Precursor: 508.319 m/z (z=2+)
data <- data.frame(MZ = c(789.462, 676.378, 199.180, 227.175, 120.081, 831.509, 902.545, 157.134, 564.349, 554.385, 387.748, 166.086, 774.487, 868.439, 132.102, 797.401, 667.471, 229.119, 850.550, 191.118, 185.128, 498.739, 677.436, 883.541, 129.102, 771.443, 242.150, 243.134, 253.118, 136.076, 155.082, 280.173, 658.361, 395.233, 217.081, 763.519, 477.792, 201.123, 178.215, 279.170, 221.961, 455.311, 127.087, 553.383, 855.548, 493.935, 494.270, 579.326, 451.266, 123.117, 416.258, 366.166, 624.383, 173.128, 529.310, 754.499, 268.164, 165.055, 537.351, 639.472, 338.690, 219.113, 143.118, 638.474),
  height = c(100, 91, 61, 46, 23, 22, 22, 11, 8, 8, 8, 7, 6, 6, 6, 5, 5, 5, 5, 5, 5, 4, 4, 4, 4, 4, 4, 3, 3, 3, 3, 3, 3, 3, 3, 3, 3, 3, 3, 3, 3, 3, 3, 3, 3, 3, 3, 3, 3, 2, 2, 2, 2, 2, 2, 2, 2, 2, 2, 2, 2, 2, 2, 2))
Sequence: IIIPRGLSF - 98%
Modified residues: none
Molecular formula: C49H82N12O11
Share of listed intensity explained: 66%
From protein: Gamma-adducin (ADD3, Q9UEY8)
Position in protein: 173-181
Protein's organism: Homo sapiens
Fragment ions:
ion	m/z
F immonium	120.081
y1	166.086
internal LS-CO	173.128
a2	199.180
internal LS	201.123
b2	227.175
y2	253.118
y6++	338.690
y7++	395.233
y5	579.326
y6-H2O	658.361
y6	676.378
b7	763.519
y7-H2O	771.443
y7	789.462
b8	850.550
y8	902.545

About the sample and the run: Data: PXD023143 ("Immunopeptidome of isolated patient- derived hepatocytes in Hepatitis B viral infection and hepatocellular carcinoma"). Organism(s): Homo sapiens. Sample details: extract: HLA-I bound peptides (immunoprecipitation). The workflow contained no protease digestion step. Acquisition: HCD on Orbitrap Fusion Lumos.